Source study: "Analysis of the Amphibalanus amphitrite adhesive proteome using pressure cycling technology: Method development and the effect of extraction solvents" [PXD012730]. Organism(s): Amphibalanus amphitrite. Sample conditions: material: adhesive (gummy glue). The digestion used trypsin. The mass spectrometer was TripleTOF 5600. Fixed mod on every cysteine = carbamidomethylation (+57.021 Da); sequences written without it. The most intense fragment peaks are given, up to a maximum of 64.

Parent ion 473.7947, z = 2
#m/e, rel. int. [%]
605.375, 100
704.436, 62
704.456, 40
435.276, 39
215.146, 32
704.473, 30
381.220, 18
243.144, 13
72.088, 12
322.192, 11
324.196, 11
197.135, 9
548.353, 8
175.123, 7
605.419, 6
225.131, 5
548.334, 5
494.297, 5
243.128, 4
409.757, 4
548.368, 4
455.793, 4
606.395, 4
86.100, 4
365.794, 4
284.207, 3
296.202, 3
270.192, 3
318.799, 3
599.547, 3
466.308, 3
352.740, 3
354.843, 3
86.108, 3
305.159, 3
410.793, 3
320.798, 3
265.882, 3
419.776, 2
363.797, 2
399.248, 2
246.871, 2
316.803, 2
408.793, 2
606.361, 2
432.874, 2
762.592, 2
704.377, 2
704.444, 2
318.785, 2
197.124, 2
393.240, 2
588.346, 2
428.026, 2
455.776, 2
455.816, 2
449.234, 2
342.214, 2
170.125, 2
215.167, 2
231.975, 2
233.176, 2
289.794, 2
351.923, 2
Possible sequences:
#1 EIVGLLFR (very strong, 99%)
Elemental formula: C45H75N11O11 | Monoisotopic mass: 945.5648 Da | Bonds covered: 6 of 7 | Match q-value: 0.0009 | Observed mass: 945.575 Da | Order not fixed by the main ion series: E1-I2
Identified fragments: y1 175.123; y2 322.192; y3 435.276; y4 548.353; y5 605.375; y6 704.444; y6(2+) 352.740; b2 243.128; b3 342.214; y2-NH3 305.159; y5-NH3 588.346; b2-H2O 225.131; b3-H2O 324.196; b4-H2O 381.220; b5-H2O 494.297; a2 215.146; imm. L/I 86.100